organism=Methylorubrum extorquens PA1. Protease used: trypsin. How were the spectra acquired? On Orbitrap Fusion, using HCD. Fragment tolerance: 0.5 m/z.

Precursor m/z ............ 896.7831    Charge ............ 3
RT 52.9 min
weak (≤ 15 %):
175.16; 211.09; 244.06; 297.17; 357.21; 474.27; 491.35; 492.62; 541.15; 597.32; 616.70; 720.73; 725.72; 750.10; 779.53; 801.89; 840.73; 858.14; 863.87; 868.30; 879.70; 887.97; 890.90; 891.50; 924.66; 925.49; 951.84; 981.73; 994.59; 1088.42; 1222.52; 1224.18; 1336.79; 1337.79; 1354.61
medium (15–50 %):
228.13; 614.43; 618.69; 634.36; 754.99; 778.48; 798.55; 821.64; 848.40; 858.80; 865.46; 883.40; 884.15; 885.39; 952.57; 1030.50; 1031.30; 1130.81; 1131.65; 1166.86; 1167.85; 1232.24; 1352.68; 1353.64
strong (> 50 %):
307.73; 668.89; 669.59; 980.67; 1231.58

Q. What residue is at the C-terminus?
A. Arginine, symbol R.

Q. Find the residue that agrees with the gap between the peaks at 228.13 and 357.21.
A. The spacing comes out at 129.08. That corresponds to glutamate (E), residue mass 129.04.

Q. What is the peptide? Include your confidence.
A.
1) VQEASDVGHAVSGDPAQVVLDAPRDR, 0.99

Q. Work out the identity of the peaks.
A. 175.16 [y1], 211.09 [b2-NH3], 228.13 [b2], 307.73 [y5(2+)], 357.21 [b3], 597.32 [y5-NH3], 614.43 [y5], 668.89 [y12(2+)], 725.72 [b15(2+) or y21(3+)], 754.99 [y14(2+)], 798.55 [y15(2+)], 848.40 [y16(2+)], 863.87 [y25(3+)], 865.46 [b18-H2O(2+)], 883.40 [y17(2+)], 890.90 [precursor-H2O(3+)], 951.84 [y18(2+)], 980.67 [y19(2+) or b20(2+)], 994.59 [b10], 1030.50 [y20(2+)], 1166.86 [y23(2+)], 1231.58 [y24(2+)], 1336.79 [y12], 1337.79 [y12 13C], 1352.68 [b14], 1353.64 [b14 13C]